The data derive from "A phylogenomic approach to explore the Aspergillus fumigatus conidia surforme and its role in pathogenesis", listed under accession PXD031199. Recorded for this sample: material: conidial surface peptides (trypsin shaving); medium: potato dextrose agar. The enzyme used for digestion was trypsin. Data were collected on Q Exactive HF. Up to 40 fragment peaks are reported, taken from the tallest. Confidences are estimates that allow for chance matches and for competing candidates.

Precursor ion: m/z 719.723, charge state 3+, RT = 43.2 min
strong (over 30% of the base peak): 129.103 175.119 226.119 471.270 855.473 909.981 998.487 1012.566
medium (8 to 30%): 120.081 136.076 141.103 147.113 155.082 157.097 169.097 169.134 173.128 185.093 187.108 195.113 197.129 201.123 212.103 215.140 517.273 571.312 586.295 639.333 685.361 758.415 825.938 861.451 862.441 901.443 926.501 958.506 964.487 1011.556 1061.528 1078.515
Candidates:
1. GAIPPASAARNPQAPGALGGVER | 0.90
Modifications: none; Formula: C92H153N31O29; Theoretical neutral mass: 2156.1450 Da; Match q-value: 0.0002; Precursor neutral mass: 2156.147 Da; Order not fixed by the main ion series: G1-I3, S7-Q13, G16-L18, G19-E22
Identified fragments: 175.119 (y1), 517.273 (y5), 758.415 (y8), 855.473 (y9), 926.501 (y10), 825.938 (y17++), 861.451 (y18++), 909.981 (y19++), 958.506 (y20++), 226.119 (internal APG)
Another precursor seems to contribute: KEAEIPPERETVGPDVKPSEVDAPAGR/4 at m/z 719.12, with 471.270 (y5), 571.312 (b5), 586.295 (y6), 685.361 (y7), 901.443 (y9), 998.487 (y10)